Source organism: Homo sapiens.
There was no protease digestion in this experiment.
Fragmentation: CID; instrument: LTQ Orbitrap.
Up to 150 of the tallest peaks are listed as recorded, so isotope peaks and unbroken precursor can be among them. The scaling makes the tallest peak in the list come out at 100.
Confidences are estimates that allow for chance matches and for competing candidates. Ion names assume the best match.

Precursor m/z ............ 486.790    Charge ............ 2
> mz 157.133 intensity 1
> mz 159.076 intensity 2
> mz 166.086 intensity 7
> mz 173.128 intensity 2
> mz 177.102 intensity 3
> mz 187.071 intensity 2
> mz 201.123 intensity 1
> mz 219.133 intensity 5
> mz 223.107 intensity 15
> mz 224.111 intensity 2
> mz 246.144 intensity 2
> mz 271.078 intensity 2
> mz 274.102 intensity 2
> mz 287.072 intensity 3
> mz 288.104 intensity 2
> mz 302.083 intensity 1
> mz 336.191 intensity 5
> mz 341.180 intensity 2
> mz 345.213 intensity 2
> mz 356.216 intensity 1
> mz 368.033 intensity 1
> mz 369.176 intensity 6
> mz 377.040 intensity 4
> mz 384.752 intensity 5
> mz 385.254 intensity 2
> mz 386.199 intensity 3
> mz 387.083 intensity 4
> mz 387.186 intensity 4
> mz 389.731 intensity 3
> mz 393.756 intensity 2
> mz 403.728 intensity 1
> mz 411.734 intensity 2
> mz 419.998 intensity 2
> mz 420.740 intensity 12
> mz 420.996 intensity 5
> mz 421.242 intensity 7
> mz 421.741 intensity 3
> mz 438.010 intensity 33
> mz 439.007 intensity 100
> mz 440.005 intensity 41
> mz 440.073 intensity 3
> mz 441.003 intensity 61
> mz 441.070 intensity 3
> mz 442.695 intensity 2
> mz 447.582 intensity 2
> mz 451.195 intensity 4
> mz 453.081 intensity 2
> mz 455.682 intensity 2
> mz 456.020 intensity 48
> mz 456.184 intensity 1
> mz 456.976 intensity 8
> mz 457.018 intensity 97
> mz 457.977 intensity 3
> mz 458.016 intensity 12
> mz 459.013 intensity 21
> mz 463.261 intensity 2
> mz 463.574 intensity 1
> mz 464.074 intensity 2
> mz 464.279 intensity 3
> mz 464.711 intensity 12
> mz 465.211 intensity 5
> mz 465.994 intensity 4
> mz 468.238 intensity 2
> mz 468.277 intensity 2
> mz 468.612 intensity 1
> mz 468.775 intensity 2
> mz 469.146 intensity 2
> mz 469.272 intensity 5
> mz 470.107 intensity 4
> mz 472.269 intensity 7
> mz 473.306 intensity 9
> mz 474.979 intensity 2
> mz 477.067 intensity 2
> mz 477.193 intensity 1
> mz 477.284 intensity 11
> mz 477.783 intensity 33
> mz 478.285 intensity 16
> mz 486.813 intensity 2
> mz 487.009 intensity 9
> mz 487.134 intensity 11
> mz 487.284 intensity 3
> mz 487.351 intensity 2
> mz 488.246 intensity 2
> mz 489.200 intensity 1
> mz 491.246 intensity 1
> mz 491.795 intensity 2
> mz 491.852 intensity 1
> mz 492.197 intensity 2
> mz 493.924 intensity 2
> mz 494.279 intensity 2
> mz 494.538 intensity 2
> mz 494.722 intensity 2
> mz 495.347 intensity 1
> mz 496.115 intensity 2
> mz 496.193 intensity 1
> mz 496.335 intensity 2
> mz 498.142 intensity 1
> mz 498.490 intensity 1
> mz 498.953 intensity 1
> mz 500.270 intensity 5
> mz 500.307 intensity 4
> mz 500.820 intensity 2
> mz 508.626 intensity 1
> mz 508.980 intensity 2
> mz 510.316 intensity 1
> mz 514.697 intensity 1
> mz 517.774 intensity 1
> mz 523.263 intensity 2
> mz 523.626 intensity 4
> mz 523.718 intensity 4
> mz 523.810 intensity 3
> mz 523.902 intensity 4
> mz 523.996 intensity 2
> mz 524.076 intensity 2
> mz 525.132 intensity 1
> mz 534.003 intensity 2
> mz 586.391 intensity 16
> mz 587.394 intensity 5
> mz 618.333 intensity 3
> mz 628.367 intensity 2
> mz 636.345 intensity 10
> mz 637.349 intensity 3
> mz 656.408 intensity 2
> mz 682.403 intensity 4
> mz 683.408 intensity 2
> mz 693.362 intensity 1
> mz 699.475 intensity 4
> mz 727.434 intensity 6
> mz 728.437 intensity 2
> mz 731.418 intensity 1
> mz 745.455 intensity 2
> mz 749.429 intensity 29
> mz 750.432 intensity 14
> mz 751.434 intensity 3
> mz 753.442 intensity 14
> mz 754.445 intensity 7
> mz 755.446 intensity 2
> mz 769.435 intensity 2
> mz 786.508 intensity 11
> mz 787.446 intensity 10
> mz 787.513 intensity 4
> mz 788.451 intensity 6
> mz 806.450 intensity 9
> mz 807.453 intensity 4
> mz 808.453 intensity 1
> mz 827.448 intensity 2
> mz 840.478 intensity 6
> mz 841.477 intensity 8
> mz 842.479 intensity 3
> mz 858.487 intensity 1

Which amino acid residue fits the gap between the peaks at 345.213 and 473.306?
The spacing of 128.093 matches lysine (K), whose residue mass is 128.095.

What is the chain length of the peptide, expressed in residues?
The peptide is 9 residues long.

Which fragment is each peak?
{"246.144": "y2", "345.213": "y3", "473.306": "y4", "586.391": "y5", "699.475": "y6", "786.508": "y7", "393.756": "y7++", "187.071": "b2", "274.102": "b3", "387.186": "b4", "500.270": "b5", "628.367": "b6", "727.434": "b7", "841.477": "b8", "384.752": "y7-H2O++", "369.176": "b4-H2O", "159.076": "a2", "477.783": "precursor-H2O++", "385.254": "y7-H2O++ iso1", "478.285": "precursor-H2O++ iso1", "587.394": "y5 iso1", "728.437": "b7 iso1", "787.513": "y7 iso1", "842.479": "b8 iso1"}

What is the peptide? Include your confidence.
GESILKVNL 99%